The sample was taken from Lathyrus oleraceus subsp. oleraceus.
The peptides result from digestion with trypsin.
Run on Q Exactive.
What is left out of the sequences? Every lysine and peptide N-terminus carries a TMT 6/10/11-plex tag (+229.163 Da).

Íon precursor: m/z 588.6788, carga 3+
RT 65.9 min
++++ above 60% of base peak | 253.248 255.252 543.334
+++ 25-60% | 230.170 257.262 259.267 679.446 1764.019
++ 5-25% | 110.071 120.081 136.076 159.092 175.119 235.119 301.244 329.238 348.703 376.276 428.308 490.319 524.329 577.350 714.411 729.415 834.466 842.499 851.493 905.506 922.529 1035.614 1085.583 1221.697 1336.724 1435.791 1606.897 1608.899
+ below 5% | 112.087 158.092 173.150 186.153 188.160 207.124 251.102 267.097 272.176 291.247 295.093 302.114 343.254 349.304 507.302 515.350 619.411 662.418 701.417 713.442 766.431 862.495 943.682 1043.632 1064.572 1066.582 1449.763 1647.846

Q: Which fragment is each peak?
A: 175.119 y1 +R | 679.446 y3 +FK | 851.493 y5 +GD | 922.529 y6 +A | 1035.614 y7 +L | 1221.697 y8 +W | 1336.724 y9 +D | 1435.791 y10 +V | 329.238 b1 +V | 428.308 b2 +V | 543.334 b3 +D | 729.415 b4 +W | 842.499 b5 +L | 1085.583 b8 +AGD | 158.092 y1-17 | 515.350 y2-17 | 662.418 y3-17 | 834.466 y5-17 | 905.506 y6-17 | 301.244 a1 | 701.417 a4 | 1764.019 precursor | 112.087 immonium R-17 | 120.081 immonium F | 159.092 immonium W | 230.170 cleaved tag

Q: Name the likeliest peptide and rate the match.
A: VVDWLAGDFKR (prob. 99%)